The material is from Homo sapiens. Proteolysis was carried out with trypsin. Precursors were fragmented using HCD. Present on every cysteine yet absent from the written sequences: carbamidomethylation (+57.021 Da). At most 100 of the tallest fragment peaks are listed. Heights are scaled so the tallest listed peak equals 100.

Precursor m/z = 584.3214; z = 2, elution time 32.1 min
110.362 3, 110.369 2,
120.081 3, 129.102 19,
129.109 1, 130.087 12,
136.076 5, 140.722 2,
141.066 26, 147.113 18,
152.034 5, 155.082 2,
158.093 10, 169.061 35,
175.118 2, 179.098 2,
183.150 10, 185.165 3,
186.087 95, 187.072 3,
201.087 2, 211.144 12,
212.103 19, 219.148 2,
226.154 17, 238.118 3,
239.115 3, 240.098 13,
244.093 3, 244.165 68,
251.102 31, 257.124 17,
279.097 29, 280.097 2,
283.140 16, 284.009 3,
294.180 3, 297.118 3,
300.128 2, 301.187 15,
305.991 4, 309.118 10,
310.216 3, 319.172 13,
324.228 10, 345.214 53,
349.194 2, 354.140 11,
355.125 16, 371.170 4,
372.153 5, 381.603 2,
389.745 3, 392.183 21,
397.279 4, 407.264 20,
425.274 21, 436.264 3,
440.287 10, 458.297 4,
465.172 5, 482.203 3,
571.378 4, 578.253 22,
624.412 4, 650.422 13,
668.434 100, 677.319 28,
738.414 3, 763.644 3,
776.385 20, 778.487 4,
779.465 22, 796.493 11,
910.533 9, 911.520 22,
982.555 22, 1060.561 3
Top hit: ANAN[+0.9840]QPLLTPK
Confidence: confident, 99%
Other candidates: none in contention
Modifications: deamidation on N4 | Monoisotopic mass: 1166.6295 Da | Precursor error: -1.1 ppm | Share of listed intensity explained: 64% | Backbone bonds with an ion: 9 of 10 | From protein: E3 ubiquitin-protein ligase Jade-2 (JADE2, Q9NQC1) | Neutral mass: 1166.628 Da
Explained peaks:
y1-H2O	129.102
y1-NH3	130.087
y1	147.113
a2	158.093
b2-NH3	169.061
PL-CO internal	183.150
b2	186.087
AN[+0.9840] internal	187.072
PL internal	211.144
y2-H2O	226.154
b3-H2O	239.115
b3-NH3	240.098
N[+0.9840]Q internal	244.093
y2	244.165
b3	257.124
PLL internal	324.228
y3	345.214
b4-H2O	354.140
b4-NH3	355.125
b4	372.153
y7-H2O^2	389.745
PLLT internal	425.274
y4-H2O	440.287
y4	458.297
b5-H2O	482.203
y5	571.378
y6-H2O	650.422
y6	668.434
y7-H2O	778.487
y7-NH3	779.465
y7	796.493
y8	911.520
y9	982.555